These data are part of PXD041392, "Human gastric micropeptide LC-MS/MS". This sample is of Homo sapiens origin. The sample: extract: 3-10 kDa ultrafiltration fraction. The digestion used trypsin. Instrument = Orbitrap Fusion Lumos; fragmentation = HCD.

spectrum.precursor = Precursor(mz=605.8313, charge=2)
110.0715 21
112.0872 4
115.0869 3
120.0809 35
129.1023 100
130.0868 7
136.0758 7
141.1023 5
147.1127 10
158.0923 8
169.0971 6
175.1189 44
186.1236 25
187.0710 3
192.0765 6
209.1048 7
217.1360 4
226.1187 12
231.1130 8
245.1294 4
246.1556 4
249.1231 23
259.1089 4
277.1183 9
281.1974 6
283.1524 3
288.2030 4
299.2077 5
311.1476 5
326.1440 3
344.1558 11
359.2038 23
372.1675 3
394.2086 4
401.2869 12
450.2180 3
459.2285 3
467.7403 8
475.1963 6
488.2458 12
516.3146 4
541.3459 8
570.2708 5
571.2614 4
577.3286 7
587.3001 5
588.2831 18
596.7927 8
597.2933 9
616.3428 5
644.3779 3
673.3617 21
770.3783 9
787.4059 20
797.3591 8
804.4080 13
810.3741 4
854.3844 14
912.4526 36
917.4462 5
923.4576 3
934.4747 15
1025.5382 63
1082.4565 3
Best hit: GKLD[Dehydrated]GNQDLIR - 0.85
Modifications: dehydration on D4; Calculated monoisotopic mass: 1209.6466 Da; Precursor mass error: +1.2 ppm; Intensity explained: 30%; Cleavages seen: 7 of 10; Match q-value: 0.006; Residues whose order the peaks leave open: G1-K2, D4-N6
Explained peaks: 112.0872 is imm R-17, 158.0923 is y(1)-17, 169.0971 is b(2)-17, 175.1189 is y(1), 186.1236 is b(2), 281.1974 is b(3)-18, 288.2030 is y(2), 299.2077 is b(3), 401.2869 is y(3), 516.3146 is y(4), 644.3779 is y(5), 810.3741 is b(8), 912.4526 is y(8), 923.4576 is b(9), 1025.5382 is y(9)